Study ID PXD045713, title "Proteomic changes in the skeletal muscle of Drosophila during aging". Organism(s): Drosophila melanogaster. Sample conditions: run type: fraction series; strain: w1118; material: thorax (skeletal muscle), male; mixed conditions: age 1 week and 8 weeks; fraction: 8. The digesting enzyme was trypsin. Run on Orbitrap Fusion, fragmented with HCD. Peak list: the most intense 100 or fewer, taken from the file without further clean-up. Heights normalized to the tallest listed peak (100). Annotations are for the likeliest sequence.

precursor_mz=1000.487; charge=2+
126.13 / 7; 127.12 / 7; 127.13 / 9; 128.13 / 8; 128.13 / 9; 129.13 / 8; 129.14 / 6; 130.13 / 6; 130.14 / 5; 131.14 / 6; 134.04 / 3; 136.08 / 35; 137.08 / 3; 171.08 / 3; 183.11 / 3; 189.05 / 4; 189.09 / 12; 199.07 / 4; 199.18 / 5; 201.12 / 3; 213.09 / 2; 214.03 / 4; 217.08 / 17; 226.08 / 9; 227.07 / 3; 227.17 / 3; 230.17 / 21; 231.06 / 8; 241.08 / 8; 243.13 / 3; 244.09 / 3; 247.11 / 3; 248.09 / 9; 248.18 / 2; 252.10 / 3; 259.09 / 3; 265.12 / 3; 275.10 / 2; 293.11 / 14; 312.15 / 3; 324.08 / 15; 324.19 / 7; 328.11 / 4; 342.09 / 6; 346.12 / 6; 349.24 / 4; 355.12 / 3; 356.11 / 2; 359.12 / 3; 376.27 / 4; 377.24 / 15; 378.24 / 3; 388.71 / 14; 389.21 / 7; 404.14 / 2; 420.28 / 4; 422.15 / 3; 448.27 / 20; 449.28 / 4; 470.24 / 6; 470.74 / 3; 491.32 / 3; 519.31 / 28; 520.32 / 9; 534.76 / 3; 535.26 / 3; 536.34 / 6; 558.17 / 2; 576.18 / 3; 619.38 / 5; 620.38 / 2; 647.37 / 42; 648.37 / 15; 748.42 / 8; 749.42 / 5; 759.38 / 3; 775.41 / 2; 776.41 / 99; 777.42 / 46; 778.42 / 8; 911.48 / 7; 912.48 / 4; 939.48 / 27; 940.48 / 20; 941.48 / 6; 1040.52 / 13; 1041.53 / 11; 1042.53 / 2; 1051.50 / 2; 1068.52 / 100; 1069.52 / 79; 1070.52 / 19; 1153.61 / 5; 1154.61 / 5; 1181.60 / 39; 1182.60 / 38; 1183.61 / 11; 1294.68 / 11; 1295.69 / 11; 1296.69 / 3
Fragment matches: 134.04 y1 | 248.09 y2 | 377.24 b1 | 448.27 b2 | 519.31 b3 | 647.37 b4 | 776.41 b5 | 939.48 b6 | 1068.52 b7 | 1181.60 b8 | 1294.68 b9 | 231.06 y2-NH3 | 359.12 y3-H2O | 576.18 y5-NH3 | 759.38 b5-NH3 | 1051.50 b7-NH3 | 349.24 a1 | 420.28 a2 | 491.32 a3 | 619.38 a4 | 748.42 a5 | 911.48 a6 | 1040.52 a7 | 1153.61 a8 | 183.11 internal-IS-H2O | 189.09 internal-SE-CO | 199.07 internal-SE-H2O | 199.18 internal-LL-CO | 201.12 internal-IS | 217.08 internal-SE | 226.08 internal-EN-H2O | 227.17 internal-LL | 241.08 internal-EE-H2O | 243.13 internal-EL | 244.09 internal-EN | 259.09 internal-EE | 265.12 internal-EY-CO | 275.10 internal-EY-H2O | 293.11 internal-EY | 328.11 internal-SEE-H2O | 346.12 internal-SEE | 404.14 internal-EYE-H2O | 422.15 internal-EYE | 136.08 Imm-Y | 230.17 whole tag | 126.13 tag reporter | 127.12 tag reporter | 127.13 tag reporter | 128.13 tag reporter | 128.13 tag reporter | 129.13 tag reporter | 129.14 tag reporter | 130.13 tag reporter | 130.14 tag reporter | 131.14 tag reporter | 137.08 Imm-Y M+1 | 378.24 b1 M+1 | 449.28 b2 M+1 | 520.32 b3 M+1 | 620.38 a4 M+1 | 648.37 b4 M+1 | 749.42 a5 M+1 | 777.42 b5 M+1 | 778.42 b5 M+2 | 912.48 a6 M+1 | 940.48 b6 M+1 | 941.48 b6 M+2 | 1041.53 a7 M+1 | 1042.53 a7 M+2 | 1069.52 b7 M+1 | 1070.52 b7 M+2 | 1154.61 a8 M+1 | 1182.60 b8 M+1 | 1183.61 b8 M+2 | 1295.69 b9 M+1 | 1296.69 b9 M+2
Proposed peptide: (+229.16)-FAAQEYELLISEEND [99%]
Molecular formula: C86[13C]4H135N18[15N]O32
Calculated monoisotopic mass: 1998.9625 Da
Intensity explained: 90%
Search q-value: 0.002